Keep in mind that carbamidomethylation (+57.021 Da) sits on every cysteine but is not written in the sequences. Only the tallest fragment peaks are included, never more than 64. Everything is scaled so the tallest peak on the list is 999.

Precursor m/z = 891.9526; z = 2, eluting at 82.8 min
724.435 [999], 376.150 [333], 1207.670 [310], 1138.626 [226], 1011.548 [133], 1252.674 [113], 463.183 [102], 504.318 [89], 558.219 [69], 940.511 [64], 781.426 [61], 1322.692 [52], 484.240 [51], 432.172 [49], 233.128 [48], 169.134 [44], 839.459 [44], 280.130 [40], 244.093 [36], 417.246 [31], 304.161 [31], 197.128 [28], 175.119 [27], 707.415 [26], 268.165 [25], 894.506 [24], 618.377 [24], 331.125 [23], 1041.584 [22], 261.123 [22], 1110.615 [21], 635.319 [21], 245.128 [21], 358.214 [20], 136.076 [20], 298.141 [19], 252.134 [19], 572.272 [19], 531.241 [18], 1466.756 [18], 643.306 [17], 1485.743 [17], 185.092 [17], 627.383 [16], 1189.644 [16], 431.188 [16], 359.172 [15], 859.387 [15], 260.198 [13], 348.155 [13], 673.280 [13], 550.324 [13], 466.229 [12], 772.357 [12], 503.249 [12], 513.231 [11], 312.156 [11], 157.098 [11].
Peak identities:
175.119 y1
304.161 y2
417.246 y3
627.383 y5
724.435 y6
839.459 y7
940.511 y8
1011.548 y9
1110.615 y10
1207.670 y11
1322.692 y12
1485.743 y13
298.141 b3
673.280 b6
772.357 b7
707.415 y6-NH3
280.130 b3-H2O
558.219 b5-H2O
157.098 internal SP-CO
169.134 internal PV-CO
185.092 internal SP
197.128 internal PV
233.128 internal PY-CO
261.123 internal PY
268.165 internal PVA
312.156 internal DPV
348.155 internal SPY
376.150 internal PYD
463.183 internal SPYD
484.240 internal PVATD
550.324 internal PPLLE
572.272 internal PYDPV
643.306 internal PYDPVA
136.076 imm(Y)
First choice: [+42.0106]-ASPYDPVATDPPLLER - 99%
PTMs: acetylation on the N-terminus; Theoretical neutral mass: 1781.8836 Da; Share of listed intensity explained: 75%; Protein: Tyrosine specific protein phosphatases domain-containing protein (SMACR_01950, A0A8S8ZKK4); Location: 2-17; Organism: Sordaria macrospora; Neutral mass: 1781.891 Da; Residues whose order the peaks leave open: A1-P3, P12-L13

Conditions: Sample source (organism): Sordaria macrospora. Experimental condition: strain: R19027 (wild type); genotype: wild type; genome: PRJNA391581; material: mycelium; time: 7 days; medium: BMM liquid medium; method: trypsin digestion, pH 8. The digesting enzyme was trypsin.